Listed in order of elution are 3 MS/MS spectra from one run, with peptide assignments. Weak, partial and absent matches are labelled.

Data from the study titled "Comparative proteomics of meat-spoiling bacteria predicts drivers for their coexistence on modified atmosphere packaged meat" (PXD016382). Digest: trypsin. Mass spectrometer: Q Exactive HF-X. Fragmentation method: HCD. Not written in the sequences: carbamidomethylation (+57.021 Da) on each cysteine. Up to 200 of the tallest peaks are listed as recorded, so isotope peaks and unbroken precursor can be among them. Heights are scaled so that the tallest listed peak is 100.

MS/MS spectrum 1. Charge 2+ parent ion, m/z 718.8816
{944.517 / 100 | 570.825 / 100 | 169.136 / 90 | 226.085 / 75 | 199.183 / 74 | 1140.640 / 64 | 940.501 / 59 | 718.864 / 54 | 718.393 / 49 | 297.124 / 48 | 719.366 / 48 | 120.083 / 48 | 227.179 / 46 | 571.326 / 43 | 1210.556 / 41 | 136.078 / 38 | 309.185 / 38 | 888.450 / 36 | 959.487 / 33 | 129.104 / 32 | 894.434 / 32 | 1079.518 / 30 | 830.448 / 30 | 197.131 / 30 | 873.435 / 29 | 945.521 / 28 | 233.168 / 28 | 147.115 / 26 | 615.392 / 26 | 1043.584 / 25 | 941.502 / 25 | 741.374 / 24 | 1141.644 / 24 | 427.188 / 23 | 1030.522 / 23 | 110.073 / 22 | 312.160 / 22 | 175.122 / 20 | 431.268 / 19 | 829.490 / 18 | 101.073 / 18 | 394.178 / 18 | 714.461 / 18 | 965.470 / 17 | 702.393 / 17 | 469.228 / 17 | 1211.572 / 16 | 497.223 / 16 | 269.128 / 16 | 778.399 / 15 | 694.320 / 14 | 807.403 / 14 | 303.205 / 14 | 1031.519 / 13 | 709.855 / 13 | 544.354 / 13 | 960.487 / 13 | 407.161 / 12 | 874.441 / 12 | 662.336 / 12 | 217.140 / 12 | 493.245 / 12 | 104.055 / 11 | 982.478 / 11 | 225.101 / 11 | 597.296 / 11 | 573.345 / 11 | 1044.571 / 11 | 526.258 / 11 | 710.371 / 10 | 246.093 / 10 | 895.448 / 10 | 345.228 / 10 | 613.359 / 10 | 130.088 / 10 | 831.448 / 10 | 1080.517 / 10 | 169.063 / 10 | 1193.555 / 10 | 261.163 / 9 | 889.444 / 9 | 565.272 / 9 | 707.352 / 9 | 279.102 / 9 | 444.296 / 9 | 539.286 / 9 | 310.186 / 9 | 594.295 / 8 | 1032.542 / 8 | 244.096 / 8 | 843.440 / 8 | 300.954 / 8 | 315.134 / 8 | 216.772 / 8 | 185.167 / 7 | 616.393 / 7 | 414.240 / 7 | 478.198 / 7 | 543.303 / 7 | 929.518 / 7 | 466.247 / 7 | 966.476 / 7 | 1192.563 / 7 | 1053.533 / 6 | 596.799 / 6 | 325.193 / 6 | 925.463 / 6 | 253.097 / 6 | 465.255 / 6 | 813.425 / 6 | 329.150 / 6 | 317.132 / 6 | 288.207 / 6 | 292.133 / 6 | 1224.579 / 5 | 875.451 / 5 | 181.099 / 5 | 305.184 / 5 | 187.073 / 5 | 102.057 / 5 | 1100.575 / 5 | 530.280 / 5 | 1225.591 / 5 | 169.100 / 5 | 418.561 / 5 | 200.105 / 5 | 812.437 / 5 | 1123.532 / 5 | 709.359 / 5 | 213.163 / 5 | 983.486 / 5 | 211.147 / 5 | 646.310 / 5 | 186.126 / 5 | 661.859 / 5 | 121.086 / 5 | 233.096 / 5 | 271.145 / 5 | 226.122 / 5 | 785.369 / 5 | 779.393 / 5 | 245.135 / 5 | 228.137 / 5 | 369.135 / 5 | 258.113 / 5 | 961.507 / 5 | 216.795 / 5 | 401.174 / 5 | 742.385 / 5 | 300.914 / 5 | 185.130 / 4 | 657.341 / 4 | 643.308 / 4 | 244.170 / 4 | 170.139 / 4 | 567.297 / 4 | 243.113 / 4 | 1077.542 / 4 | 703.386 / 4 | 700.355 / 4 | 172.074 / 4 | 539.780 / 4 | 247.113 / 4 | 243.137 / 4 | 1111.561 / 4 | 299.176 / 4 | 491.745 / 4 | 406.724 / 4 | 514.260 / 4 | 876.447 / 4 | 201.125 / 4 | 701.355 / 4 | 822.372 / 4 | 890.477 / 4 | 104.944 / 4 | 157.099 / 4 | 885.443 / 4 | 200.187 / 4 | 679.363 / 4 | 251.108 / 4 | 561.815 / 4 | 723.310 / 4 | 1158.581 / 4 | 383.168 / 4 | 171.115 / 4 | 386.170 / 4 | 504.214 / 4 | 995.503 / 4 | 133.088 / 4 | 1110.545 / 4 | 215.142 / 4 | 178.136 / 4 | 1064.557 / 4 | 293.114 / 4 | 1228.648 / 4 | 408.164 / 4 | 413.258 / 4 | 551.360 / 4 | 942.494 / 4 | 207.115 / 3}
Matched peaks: 147.115 [y1], 303.205 [y3], 431.268 [y4], 544.354 [y5], 615.392 [y6], 714.461 [y7], 829.490 [y8], 944.517 [y9], 1043.584 [y10], 1140.640 [y11], 570.825 [y11^2+], 169.063 [b2], 226.085 [b3], 297.124 [b4], 394.178 [b5], 493.245 [b6], 723.310 [b8], 822.372 [b9], 129.104 [y1-H2O], 130.088 [y1-NH3], 413.258 [y4-H2O], 414.240 [y4-NH3], 561.815 [y11-H2O^2+], 269.128 [a4], 465.255 [a6], 710.371 [prec-NH3^2+], 226.122 [int(GAP)], 299.176 [int(IQG)], 312.160 [int(PVD)], 325.193 [int(GAPV)], 401.174 [int(DDVA)], 427.188 [int(PVDD)], 526.258 [int(PVDDV)], 597.296 [int(PVDDVA)], 101.073 [immonium Q], 571.326 [y11^2+ iso1], 616.393 [y6 iso1], 945.521 [y9 iso1], 1141.644 [y11 iso1]
Possible peptides:
1) AN[Ammonia-loss]GAPVDDVAIQGVK - 0.70
2) anything else - 0.30
Neutral mass: 1435.749 Da

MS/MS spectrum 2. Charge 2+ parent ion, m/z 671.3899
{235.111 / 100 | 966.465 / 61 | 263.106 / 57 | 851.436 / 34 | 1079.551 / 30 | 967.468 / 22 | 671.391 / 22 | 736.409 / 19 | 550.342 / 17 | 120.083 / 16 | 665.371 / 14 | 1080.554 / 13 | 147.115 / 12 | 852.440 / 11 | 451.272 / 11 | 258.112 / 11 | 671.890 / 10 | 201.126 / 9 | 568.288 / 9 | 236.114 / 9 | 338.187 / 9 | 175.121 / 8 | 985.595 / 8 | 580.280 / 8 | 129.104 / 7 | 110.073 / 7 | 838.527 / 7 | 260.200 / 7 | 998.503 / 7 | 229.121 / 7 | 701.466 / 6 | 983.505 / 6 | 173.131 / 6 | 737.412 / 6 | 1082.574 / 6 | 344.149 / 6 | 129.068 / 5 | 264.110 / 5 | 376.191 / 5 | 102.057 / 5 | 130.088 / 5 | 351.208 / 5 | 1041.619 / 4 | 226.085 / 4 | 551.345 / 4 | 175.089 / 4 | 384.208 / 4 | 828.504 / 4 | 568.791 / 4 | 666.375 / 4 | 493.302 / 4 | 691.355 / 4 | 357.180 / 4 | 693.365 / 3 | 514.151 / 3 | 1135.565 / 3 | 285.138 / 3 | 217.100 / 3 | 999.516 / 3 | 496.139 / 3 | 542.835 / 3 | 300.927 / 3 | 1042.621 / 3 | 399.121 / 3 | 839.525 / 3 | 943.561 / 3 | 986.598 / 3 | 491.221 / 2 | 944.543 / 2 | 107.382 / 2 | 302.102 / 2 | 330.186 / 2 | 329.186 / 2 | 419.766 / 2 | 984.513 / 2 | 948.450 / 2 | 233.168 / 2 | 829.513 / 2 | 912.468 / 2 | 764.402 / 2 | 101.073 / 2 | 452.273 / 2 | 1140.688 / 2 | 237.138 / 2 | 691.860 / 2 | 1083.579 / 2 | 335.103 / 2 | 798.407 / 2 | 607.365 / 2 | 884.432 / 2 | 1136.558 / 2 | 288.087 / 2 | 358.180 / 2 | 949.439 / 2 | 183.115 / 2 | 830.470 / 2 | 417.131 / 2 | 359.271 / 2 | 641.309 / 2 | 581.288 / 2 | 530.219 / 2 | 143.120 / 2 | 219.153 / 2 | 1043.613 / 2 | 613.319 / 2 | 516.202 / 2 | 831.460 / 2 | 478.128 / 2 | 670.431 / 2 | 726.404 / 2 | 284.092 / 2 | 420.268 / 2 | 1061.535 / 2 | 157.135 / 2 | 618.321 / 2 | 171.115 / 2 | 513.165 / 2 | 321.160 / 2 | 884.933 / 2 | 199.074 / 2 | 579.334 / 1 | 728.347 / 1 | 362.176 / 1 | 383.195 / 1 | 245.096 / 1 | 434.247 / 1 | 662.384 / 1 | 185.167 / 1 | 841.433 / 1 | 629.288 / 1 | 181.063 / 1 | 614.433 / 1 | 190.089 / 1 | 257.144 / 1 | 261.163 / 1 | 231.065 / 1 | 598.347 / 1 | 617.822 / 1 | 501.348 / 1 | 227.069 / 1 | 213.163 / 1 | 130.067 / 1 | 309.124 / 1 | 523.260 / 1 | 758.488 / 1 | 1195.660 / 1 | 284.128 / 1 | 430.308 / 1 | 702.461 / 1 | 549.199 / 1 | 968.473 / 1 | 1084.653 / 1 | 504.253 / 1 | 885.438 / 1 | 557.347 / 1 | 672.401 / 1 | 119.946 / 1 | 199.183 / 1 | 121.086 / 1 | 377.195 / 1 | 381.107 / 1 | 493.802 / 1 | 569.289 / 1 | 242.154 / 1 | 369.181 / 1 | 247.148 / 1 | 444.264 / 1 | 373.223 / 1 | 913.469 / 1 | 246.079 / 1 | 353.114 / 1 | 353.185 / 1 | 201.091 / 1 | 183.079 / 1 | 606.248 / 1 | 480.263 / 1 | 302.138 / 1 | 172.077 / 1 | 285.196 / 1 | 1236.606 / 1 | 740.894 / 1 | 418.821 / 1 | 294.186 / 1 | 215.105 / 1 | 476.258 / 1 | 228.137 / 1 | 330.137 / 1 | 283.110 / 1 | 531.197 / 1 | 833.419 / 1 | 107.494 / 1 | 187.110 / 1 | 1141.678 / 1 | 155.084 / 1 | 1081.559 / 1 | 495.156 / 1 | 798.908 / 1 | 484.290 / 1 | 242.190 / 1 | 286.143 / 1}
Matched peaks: 147.115 [y1], 260.200 [y2], 359.271 [y3], 430.308 [y4], 501.348 [y5], 614.433 [y6], 701.466 [y7], 838.527 [y8], 419.766 [y8^2+], 985.595 [y9], 493.302 [y9^2+], 542.835 [y10^2+], 607.365 [y11^2+], 129.068 [b2], 258.112 [b3], 357.180 [b4], 504.253 [b5], 641.309 [b6], 321.160 [b6^2+], 728.347 [b7], 841.433 [b8], 912.468 [b9], 983.505 [b10], 1082.574 [b11], 1195.660 [b12], 129.104 [y1-H2O], 130.088 [y1-NH3], 242.190 [y2-H2O], 101.073 [a2], 329.186 [a4], 476.258 [a5], 613.319 [a6], 662.384 [prec-H2O^2+], 671.391 [prec^2+], 102.057 [immonium E], 110.073 [immonium H], 120.083 [immonium F], 121.086 [immonium F iso1], 420.268 [y8^2+ iso1], 493.802 [y9^2+ iso1], 671.890 [prec^2+ iso1], 839.525 [y8 iso1], 913.469 [b9 iso1], 984.513 [b10 iso1], 986.598 [y9 iso1], 1083.579 [b11 iso1]
Possible peptides:
1) GAEVFHSLAAVLK - 0.99
Mods: none | Molecular formula: C62H100N16O17 | Bond coverage: 11 of 12 | Organism: Carnobacterium divergens | Neutral mass: 1340.765 Da | Order not fixed by the main ion series: G1-A2

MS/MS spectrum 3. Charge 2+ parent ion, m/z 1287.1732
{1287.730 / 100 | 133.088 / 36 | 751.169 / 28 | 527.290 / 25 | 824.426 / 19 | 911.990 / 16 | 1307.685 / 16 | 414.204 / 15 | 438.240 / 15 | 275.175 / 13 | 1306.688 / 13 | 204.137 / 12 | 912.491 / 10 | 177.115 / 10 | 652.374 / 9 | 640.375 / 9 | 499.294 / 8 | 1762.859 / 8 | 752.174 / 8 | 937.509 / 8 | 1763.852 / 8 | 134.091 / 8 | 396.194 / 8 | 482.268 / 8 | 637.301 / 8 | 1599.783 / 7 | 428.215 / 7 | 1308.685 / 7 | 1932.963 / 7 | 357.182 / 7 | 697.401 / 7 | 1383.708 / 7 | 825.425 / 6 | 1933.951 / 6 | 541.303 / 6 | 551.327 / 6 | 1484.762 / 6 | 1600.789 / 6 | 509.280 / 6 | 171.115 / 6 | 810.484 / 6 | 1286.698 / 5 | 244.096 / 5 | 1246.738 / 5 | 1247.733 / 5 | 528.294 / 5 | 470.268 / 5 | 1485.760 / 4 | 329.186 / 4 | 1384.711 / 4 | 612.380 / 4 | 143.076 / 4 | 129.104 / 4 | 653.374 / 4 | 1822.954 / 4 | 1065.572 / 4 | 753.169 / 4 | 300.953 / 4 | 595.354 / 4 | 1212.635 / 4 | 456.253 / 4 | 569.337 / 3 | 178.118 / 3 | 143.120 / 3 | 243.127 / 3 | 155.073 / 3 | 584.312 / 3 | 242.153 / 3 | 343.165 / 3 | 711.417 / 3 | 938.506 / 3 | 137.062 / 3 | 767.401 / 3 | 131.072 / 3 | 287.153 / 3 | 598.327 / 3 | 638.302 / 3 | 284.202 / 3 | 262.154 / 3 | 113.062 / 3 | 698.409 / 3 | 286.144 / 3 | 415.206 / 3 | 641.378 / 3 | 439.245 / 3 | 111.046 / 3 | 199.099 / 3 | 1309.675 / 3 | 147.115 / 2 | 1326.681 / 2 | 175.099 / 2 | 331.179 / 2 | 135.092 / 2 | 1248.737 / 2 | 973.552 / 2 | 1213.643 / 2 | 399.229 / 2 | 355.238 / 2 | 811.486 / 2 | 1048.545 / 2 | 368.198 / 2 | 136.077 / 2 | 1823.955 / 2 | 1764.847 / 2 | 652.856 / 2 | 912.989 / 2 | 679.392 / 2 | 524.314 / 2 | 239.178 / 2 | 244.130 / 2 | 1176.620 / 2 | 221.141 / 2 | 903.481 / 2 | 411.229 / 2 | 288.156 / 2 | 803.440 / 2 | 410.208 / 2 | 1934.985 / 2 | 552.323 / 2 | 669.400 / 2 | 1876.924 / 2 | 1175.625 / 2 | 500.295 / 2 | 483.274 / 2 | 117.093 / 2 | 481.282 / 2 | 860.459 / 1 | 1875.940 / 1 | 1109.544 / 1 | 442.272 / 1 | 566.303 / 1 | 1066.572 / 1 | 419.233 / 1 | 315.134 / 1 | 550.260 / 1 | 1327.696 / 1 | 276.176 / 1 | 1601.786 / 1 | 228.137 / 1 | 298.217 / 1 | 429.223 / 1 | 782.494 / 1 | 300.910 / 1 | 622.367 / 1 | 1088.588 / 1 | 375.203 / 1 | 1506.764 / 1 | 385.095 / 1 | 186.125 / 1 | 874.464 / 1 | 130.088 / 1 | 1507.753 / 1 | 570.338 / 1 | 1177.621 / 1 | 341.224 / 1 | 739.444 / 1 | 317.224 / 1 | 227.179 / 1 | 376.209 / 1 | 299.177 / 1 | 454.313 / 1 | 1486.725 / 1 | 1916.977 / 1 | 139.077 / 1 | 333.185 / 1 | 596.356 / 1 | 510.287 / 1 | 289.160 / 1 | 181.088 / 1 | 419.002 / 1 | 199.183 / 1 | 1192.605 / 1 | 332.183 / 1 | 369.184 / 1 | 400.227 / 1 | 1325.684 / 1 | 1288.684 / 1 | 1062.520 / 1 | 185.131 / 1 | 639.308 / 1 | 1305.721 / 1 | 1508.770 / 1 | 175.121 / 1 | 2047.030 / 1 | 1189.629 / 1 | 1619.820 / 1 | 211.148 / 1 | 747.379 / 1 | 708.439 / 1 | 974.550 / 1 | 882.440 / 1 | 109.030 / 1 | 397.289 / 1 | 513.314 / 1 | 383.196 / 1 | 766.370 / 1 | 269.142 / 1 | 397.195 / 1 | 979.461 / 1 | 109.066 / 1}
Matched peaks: 147.115 [y1], 204.137 [y2], 275.175 [y3], 438.240 [y4], 551.327 [y5], 652.374 [y6], 767.401 [y7], 824.426 [y8], 937.509 [y9], 1065.572 [y10], 1212.635 [y11], 1326.681 [y12], 1383.708 [y13], 1484.762 [y14], 1599.783 [y15], 1762.859 [y16], 1875.940 [y17], 1932.963 [y18], 171.115 [b2], 242.153 [b3], 299.177 [b4], 414.204 [b5], 527.290 [b6], 640.375 [b7], 697.401 [b8], 810.484 [b9], 973.552 [b10], 1088.588 [b11], 1189.629 [b12], 129.104 [y1-H2O], 130.088 [y1-NH3], 186.125 [y2-H2O], 1048.545 [y10-NH3], 1192.605 [y23-H2O^2+], 396.194 [b5-H2O], 509.280 [b6-H2O], 622.367 [b7-H2O], 679.392 [b8-H2O], 143.120 [a2], 499.294 [a6], 612.380 [a7], 669.400 [a8], 199.183 [int(II-CO)], 227.179 [int(II)], 228.137 [int(VAG)], 244.096 [int(AGD)], 284.202 [int(IIG)], 286.144 [int(GDI)], 343.165 [int(VAGD)], 357.182 [int(AGDI)], 397.289 [int(IIGL)], 399.229 [int(GDII)], 136.077 [immonium Y], 276.176 [y3 iso1], 397.195 [b5-H2O iso1], 415.206 [b5 iso1], 439.245 [y4 iso1], 500.295 [a6 iso1], 510.287 [b6-H2O iso1], 528.294 [b6 iso1], 641.378 [b7 iso1], 653.374 [y6 iso1], 698.409 [b8 iso1], 811.486 [b9 iso1], 825.425 [y8 iso1], 938.506 [y9 iso1], 974.550 [b10 iso1], 1066.572 [y10 iso1], 1213.643 [y11 iso1], 1327.696 [y12 iso1], 1384.711 [y13 iso1], 1485.760 [y14 iso1], 1600.789 [y15 iso1], 1601.786 [y15 iso2], 1763.852 [y16 iso1], 1764.847 [y16 iso2], 1933.951 [y18 iso1]
Possible peptides:
1) AVAGDIIGLYDTGNFQIGDTLYAGK via the M+1 peak - 0.99
Mods: none | Molecular formula: C116H178N28O38 | Bond coverage: 23 of 24 | Organism: Carnobacterium divergens | Neutral mass: 2572.332 Da (M+1 peak) | Order not fixed by the main ion series: A1-V2